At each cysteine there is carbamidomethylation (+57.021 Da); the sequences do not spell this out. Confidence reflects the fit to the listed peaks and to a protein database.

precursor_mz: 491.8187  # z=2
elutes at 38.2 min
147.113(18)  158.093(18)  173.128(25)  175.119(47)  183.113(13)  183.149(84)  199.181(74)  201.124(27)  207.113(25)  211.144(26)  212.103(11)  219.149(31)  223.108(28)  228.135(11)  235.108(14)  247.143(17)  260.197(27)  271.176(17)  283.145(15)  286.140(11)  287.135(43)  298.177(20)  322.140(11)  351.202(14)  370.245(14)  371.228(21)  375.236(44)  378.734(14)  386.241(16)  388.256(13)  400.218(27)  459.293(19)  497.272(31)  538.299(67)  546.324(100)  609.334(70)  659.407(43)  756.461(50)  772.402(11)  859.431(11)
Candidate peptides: {"IIPISAQLK": "99%"}
Elemental formula: C46H83N11O12
Theoretical neutral mass: 981.6223 Da
Share of listed intensity explained: 44%
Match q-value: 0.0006
Source protein: Eukaryotic translation initiation factor 2 subunit gamma (MMYC01_205048, A0A175W2L5)
Taxon: Madurella mycetomatis
Neutral mass: 981.623 Da
Cleavage: one end was not made by the enzyme
Fragment matches: y(1)+ at 147.113; a(2)+ at 199.181; y(2)+ at 260.197; internal-SAQ at 287.135; internal-PIS at 298.177; y(3)-H2O+ at 370.245; y(3)-NH3+ at 371.228; y(7)++ at 378.734; y(3)+ at 388.256; internal-ISAQ at 400.218; y(4)+ at 459.293; internal-PISAQ at 497.272; y(5)+ at 546.324; y(6)+ at 659.407; y(7)+ at 756.461

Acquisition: Biological source: Madurella mycetomatis. Conditions of this sample: strain: MM55; material: mycelia; treatment: iron limitation; time: 7 days; medium: iron-deplete yeast nitrogen base with glucose and glutamine, pH 6.5; extract: SDS lysate, FASP tryptic digest. Proteins were cut into peptides with trypsin. Run on Q Exactive, fragmented with HCD.